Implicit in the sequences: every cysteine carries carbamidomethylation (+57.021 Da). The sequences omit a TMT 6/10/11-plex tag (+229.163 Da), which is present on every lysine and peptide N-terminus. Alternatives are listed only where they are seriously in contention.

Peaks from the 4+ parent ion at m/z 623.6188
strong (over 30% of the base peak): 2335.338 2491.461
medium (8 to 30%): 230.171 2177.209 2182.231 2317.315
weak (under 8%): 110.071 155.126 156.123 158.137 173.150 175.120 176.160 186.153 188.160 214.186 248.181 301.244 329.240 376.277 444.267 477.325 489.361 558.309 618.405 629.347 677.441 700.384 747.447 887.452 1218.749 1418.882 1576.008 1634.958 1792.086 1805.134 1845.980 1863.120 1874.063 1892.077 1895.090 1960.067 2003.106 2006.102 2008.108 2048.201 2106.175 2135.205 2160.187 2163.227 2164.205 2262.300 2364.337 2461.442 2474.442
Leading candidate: VDNAASEKNKEELK (fairly confident, 90%)
Intensity explained: 48%; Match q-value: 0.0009
Assigned peaks: 376.28 (y1); 489.36 (y2); 618.41 (y3); 747.45 (y4); 1218.75 (y6); 1576.01 (y7); 1792.09 (y9); 1863.12 (y10); 2048.20 (y12); 2163.23 (y13); 329.24 (b1); 444.27 (b2); 558.31 (b3); 629.35 (b4); 700.38 (b5); 1874.06 (b11); 2003.11 (b12); 301.24 (a1); 2491.46 (parent); 230.17 (whole tag)

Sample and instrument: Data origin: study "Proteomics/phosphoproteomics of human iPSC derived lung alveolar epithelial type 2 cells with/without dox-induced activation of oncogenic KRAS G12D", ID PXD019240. Sample: Homo sapiens. Experimental condition: strain: iPSC line with NKX2-1 GFP and SFTPC tdTomato reporters; material: iPSC-derived alveolar epithelial type 2 cells; genotype: doxycycline-inducible KRAS G12D in AAVS1; extract: whole proteome; tmt mix: doxycycline vs vehicle. Protease for the digest: trypsin. Measurements were performed with Q Exactive HF-X as the instrument. Processing: isotope clusters collapsed and converted to charge 1; other peaks left as measured.